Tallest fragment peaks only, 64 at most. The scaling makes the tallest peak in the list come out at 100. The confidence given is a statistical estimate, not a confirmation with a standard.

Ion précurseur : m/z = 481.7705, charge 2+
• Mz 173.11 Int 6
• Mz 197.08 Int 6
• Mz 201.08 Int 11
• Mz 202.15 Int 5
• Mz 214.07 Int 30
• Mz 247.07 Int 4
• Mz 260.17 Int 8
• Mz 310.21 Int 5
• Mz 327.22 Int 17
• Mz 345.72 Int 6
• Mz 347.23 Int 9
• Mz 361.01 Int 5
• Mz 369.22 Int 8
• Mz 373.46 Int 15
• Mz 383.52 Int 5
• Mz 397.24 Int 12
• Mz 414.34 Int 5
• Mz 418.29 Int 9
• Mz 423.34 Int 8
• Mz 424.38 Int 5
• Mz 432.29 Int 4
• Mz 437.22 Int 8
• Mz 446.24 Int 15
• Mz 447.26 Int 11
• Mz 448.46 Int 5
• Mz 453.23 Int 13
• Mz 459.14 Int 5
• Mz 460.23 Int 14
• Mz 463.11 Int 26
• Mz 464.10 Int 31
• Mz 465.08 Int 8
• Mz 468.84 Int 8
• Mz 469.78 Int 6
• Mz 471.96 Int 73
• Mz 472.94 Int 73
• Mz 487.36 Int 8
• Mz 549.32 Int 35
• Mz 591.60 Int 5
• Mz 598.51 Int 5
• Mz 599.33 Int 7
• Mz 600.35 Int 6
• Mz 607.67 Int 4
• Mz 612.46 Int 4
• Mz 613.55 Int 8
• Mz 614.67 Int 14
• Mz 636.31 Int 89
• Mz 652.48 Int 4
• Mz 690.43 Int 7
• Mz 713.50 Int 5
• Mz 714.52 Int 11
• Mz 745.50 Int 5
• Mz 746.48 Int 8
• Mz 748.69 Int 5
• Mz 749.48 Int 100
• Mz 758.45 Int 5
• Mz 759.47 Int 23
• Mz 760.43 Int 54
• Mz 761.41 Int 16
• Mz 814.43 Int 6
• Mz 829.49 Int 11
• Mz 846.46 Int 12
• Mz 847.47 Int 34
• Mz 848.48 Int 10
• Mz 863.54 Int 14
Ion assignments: y2 +IK 260.17 | y3 +S 347.23 | y4 +A 418.29 | y5 +M 549.32 | y6 +S 636.31 | y7 +L 749.48 | y8 +N 863.54 | y8++ 432.29 | b2 +VN 214.07 | b3 +L 327.22 | b4 +S 414.34 | y8-NH3 846.46 | y8-H2O++ 423.34 | b2-NH3 197.08 | b3-NH3 310.21 | b4-NH3 397.24 | b6-NH3 599.33
Candidates:
1. VNLSMASIK [0.99]
Chemical formula: C41H75N11O13S; Monoisotopic mass: 961.5267 Da; Mass error: -0.2 ppm; Explained intensity: 37%; Cleavages seen: 7 of 8; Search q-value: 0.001; Organism: Butyrivibrio fibrisolvens

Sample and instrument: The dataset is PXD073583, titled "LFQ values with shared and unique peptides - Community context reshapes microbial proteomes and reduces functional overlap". Recorded for this sample: medium: YCFA medium. The protease used was trypsin. The fragmentation method was CID. Expect fragment mass errors of up to 0.5 m/z.